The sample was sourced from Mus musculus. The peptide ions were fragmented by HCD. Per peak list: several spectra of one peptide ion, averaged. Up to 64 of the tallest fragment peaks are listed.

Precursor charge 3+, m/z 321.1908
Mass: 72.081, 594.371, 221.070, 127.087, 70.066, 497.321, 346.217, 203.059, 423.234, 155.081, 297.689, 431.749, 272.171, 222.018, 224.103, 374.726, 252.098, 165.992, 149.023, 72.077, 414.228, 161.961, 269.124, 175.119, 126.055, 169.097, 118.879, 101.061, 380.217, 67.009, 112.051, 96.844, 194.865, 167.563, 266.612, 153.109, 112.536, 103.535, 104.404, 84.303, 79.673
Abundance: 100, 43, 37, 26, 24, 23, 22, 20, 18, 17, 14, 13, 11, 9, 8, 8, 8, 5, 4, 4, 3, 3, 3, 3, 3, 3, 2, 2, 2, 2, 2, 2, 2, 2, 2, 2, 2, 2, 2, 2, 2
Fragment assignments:
P immonium 70.066
V immonium 72.081
internal-GP-CO 127.087
internal-GP 155.081
y1 175.119
internal-NGP 269.124
y2 272.171
y5 2+ 297.689
y6 2+ 346.217
y7 2+ 374.726
y8-NH3 2+ 423.234
y8 2+ 431.749
y4 497.321
y5 594.371
Peptide matches:
- VNGPPPKPR [high, 99%]
Theoretical neutral mass: 960.5505 Da
Bonds covered: 7 of 8
Protein match: Alpha-1B-glycoprotein (A1bg, Q19LI2)
Order taken from the database: P6-K7